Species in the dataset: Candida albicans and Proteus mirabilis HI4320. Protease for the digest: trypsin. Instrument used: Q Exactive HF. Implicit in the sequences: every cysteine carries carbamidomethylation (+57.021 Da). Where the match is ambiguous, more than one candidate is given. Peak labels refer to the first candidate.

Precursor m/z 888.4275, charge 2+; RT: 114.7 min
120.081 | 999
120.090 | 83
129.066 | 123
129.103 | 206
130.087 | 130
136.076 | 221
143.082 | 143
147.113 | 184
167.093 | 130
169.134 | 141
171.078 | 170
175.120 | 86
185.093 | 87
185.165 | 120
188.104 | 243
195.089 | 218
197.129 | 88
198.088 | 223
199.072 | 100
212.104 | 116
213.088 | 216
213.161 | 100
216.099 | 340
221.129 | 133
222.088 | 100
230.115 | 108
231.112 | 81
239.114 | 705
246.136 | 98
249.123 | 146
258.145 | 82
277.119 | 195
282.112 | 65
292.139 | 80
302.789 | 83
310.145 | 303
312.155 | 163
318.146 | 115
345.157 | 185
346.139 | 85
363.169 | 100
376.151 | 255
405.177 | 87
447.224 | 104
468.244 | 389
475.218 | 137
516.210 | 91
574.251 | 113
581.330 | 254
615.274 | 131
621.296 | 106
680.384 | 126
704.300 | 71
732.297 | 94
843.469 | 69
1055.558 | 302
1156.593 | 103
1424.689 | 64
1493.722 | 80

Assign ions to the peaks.
120.08 -> F immonium; 468.24 -> y4; 216.10 -> b2; 1055.56 -> y9; 376.15 -> internal-PDY; 581.33 -> y5; 188.10 -> a2; 198.09 -> b2-H2O; 136.08 -> Y immonium; 213.09 -> internal-PD; 129.10 -> y1-H2O; 277.12 -> internal-FE; 345.16 -> b3-H2O; 147.11 -> y1; 249.12 -> internal-TF; 475.22 -> internal-PDYV; 221.13 -> internal-TF-CO; 130.09 -> y1-NH3; 185.17 -> internal-VL-CO; 212.10 -> internal-QT-H2O; 230.12 -> internal-QT; 1156.59 -> y10; 199.07 -> b2-NH3; 363.17 -> b3; 213.16 -> internal-VL; 405.18 -> internal-FEQ; 185.09 -> internal-PD-CO; 346.14 -> b3-NH3; 231.11 -> internal-TF-H2O; 704.30 -> b6-NH3; 843.47 -> y7

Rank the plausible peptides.
NTFEQTPDYVLSAYK (secure, 99%)

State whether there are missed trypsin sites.
Zero missed sites.

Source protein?
Phosphoribosylformylglycinamidine synthase (purL, B4EZW3, Proteus mirabilis), residues 242 to 256.

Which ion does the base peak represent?
Peak at m/z 120.081, assigned F immonium: the immonium ion of phenylalanine.

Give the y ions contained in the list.
y1, y4, y5, y7, y9 and y10.